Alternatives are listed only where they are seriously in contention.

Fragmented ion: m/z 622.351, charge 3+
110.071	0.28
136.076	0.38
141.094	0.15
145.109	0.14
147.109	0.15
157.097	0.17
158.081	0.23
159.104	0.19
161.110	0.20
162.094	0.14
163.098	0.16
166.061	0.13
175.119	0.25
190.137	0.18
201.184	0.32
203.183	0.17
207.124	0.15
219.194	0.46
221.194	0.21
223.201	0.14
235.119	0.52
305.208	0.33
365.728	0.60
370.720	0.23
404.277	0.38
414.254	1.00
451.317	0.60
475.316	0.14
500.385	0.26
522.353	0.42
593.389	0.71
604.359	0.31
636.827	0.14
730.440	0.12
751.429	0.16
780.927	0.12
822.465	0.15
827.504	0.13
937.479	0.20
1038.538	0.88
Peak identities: 110.07: immonium H, 207.12: int. PH-CO, 235.12: int. PH, 365.73: y4(2+), 404.28: b1, 414.25: y5(2+), 451.32: y1, 475.32: b2, 522.35: y2, 593.39: y3, 604.36: b3, 636.83: b9(2+), 751.43: b4, 822.47: b5, 827.50: y5, 1038.54: b7
Candidates:
1. (itraq8)-VAEFATDPHAAK(itraq8) [secure]
Mods: an iTRAQ 8-plex tag on the N-terminus and an iTRAQ 8-plex tag on K12 | Chemical formula: C70[13C]14H133N21[15N]2O24 | Theoretical neutral mass: 1864.0304 Da | Matched intensity: 57% | Backbone bonds with an ion: 10 of 11 | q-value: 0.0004 | Source protein: Uncharacterized protein (PTTT1_LOCUS16408, A0A8J9X2U7) | Position in protein: 323-334 | Protein's organism: Phaeodactylum tricornutum | Precursor neutral mass: 1864.031 Da | Order taken from the database: T6-D7

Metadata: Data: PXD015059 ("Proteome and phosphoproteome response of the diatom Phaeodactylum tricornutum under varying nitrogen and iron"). Derived from Phaeodactylum tricornutum. Sample conditions: material: cells. Digested with trypsin. Data acquired on LTQ Orbitrap Velos.